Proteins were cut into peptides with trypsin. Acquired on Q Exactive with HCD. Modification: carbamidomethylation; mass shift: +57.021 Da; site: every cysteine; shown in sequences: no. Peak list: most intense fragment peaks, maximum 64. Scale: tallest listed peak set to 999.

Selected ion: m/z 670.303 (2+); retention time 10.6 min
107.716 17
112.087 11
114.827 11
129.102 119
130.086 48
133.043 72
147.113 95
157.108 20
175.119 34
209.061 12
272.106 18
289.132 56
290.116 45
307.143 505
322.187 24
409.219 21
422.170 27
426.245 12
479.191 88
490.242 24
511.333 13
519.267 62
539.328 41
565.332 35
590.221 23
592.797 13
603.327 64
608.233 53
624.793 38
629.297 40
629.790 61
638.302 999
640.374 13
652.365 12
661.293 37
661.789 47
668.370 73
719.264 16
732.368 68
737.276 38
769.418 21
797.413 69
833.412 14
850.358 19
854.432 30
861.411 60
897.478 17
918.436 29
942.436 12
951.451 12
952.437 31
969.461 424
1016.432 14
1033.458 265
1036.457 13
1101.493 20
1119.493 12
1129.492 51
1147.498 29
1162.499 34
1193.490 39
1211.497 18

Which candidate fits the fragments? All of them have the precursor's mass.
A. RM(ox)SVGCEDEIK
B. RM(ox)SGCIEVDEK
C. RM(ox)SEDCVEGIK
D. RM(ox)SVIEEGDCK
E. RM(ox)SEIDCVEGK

D

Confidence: 0.99
Ions assigned: {"y1": 147.113, "y2": 307.143, "y3": 422.170, "y4": 479.191, "y5": 608.233, "y6": 737.276, "y7": 850.358, "y9": 1036.457, "b4": 490.242, "b5": 603.327, "b6": 732.368, "b7": 861.411, "b8": 918.436, "b9": 1033.458, "b10": 1193.490, "y1-H2O": 129.102, "y1-NH3": 130.086, "y2-H2O": 289.132, "y2-NH3": 290.116, "y5-H2O": 590.221, "y6-H2O": 719.264, "y10-CH4SO": 1119.493, "b4-CH4SO": 426.245, "b5-CH4SO": 539.328, "b6-CH4SO": 668.370, "b7-CH4SO": 797.413, "b8-CH4SO": 854.432, "b9-CH4SO": 969.461, "b9-NH3": 1016.432, "b10-CH4SO": 1129.492, "a7": 833.412, "precursor-CH4SO++": 638.302, "precursor-H2O++": 661.293, "precursor-NH3++": 661.789, "Imm-R-NH3": 112.087, "Imm-C(cam)": 133.043}